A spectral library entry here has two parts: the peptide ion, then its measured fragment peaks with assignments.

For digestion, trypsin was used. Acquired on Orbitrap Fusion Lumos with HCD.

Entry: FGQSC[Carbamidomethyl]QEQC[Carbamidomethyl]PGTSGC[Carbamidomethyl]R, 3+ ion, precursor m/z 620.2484
115.346 0.032, 120.081 0.045 (immonium F)
133.043 0.120 (immonium C(cam)), 178.214 0.070
178.233 0.213, 205.622 0.041
271.457 0.049, 333.157 0.074 (b(3))
358.660 0.084 (y(7)-H2O^2), 367.667 0.242 (y(7)^2)
372.211 0.056, 392.172 0.056 (y(3))
420.187 0.055 (b(4)), 447.682 0.094 (y(8)^2)
479.205 0.119 (y(4)), 515.690 0.066
516.204 0.057, 517.709 0.055
563.213 0.087, 571.700 0.062
580.257 0.109 (y(5)), 637.274 0.151 (y(6))
708.278 0.065 (b(6)), 716.317 0.169 (y(7)-H2O)
734.328 1.000 (y(7)), 837.319 0.116 (b(7))
894.357 0.142 (y(8)), 965.384 0.087 (b(8))
1093.662 0.054
Estimated probability: 0.99

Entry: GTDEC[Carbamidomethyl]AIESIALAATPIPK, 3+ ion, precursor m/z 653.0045
120.080 0.079, 129.102 0.053 (y(1)-H2O)
130.065 0.110, 131.081 0.043 (a(2))
147.113 0.095 (y(1)), 157.134 0.170 (internal-AI-CO)
159.076 0.043 (b(2)), 170.060 0.147
171.113 0.042, 173.129 0.073 (internal-SI-CO)
178.231 0.113, 183.149 0.069
185.129 0.181 (internal-AI), 185.165 0.054
201.124 0.045 (internal-SI), 226.155 0.080 (y(2)-H2O)
244.166 0.652 (y(2)), 245.166 0.082
246.124 0.051, 256.095 0.061 (b(3)-H2O)
256.166 0.063 (internal-ALA), 385.137 0.066 (b(4)-H2O)
401.203 0.062 (internal-AIES), 403.146 0.060 (b(4))
454.305 0.261 (y(4)), 473.187 0.046
473.689 0.053, 529.728 0.100
539.236 0.054, 555.353 0.312 (y(5))
574.251 0.111, 585.315 0.054
589.225 0.057, 601.409 0.050
608.381 0.088 (y(6)-H2O), 609.591 0.046
626.387 0.551 (y(6)), 634.212 0.101 (b(6))
670.369 0.080, 679.415 0.075 (y(7)-H2O)
697.426 1.000 (y(7)), 747.304 0.175 (b(7))
761.432 0.084, 776.821 0.043
785.353 0.045, 792.506 0.057 (y(8)-H2O)
799.389 0.074, 810.510 0.573 (y(8))
820.361 0.068, 825.468 0.117
832.464 0.078, 854.509 0.120
854.989 0.046, 855.532 0.061
876.345 0.117 (b(8)), 881.549 0.483 (y(9))
945.366 0.387 (b(9)-H2O), 963.363 0.267 (b(9))
1018.537 0.068, 1058.448 0.076 (b(10)-H2O)
1076.466 0.049 (b(10)), 1129.496 0.174 (b(11)-H2O)
1147.500 0.235 (b(11)), 1210.726 0.048 (y(12))
Estimated probability: 0.99

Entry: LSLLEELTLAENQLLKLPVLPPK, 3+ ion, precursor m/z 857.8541
173.129 0.091 (a(2)), 199.182 0.085 (internal-LL-CO)
201.124 0.180 (b(2)), 227.177 0.073 (internal-LL)
243.135 0.082 (internal-LE), 244.166 0.063 (y(2))
296.198 0.684 (b(3)-H2O), 314.209 0.287 (b(3))
341.220 1.000 (y(3)), 356.222 0.046 (internal-LLE)
372.179 0.087 (internal-LEE), 399.299 0.105 (a(4))
425.242 0.103, 427.294 0.093 (b(4))
443.252 0.102 (internal-SLLE), 454.304 0.085 (y(4))
455.216 0.033, 485.263 0.057 (internal-LLEE)
528.348 0.037, 538.329 0.051 (b(5)-H2O)
554.285 0.083, 556.345 0.063
572.296 0.057, 650.428 0.232 (y(6))
657.381 0.040 (a(6)), 667.368 0.082 (b(6)-H2O)
680.444 0.074 (y(12)^2), 685.380 0.111 (b(6))
744.964 0.142 (y(13)^2), 763.511 0.120 (y(7))
768.416 0.050, 770.453 0.038
780.482 0.448 (y(14)^2), 798.465 0.050 (b(7))
837.026 0.337 (y(15)^2), 881.501 0.079 (b(8)-H2O)
887.550 0.732 (y(16)^2), 891.608 0.130 (y(8))
899.506 0.041 (b(8)), 944.094 0.487 (y(17)^2)
994.582 0.035 (b(9)-H2O), 999.612 0.071 (y(18)-H2O^2)
1004.693 0.127 (y(9)), 1008.615 0.588 (y(18)^2)
1064.140 0.093 (y(19)-H2O^2), 1064.636 0.145 (y(19)-H2O^2 isotope)
1073.136 0.976 (y(19)^2), 1117.776 0.083 (y(10))
1124.677 0.035, 1129.684 0.437 (y(20)^2)
1186.230 0.100 (y(21)^2), 1186.723 0.159 (y(21)^2 isotope)
1219.749 0.056, 1229.742 0.093 (y(22)^2)
1245.840 0.033 (y(11)), 1332.829 0.033
1359.881 0.064 (y(12)), 1433.884 0.078
1488.927 0.056 (y(13)), 1495.843 0.046
1546.967 0.047, 1559.958 0.059 (y(14))
1676.006 0.043, 1805.064 0.064
Estimated probability: 0.99